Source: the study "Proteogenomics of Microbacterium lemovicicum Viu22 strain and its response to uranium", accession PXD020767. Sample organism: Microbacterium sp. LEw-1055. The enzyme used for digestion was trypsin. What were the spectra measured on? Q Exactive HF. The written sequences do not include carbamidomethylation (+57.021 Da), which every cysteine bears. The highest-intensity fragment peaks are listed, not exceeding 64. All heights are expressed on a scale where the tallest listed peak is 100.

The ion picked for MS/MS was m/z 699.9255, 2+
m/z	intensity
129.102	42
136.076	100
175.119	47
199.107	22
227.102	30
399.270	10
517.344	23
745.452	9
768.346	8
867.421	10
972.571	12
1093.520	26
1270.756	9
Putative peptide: KGAGLNLIDTIKR [0.90]
Mods: none; Formula: C61H111N19O18; Calculated monoisotopic mass: 1397.8354 Da; Precursor mass error: +0.7 ppm; Intensity explained: 32%; Cleavages seen: 5 of 12; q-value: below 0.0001; Measured neutral mass: 1397.836 Da
Peak identities: 175.119: y1, 517.344: y4, 972.571: y8, 399.270: y3-NH3, 1270.756: y12, 745.452: y6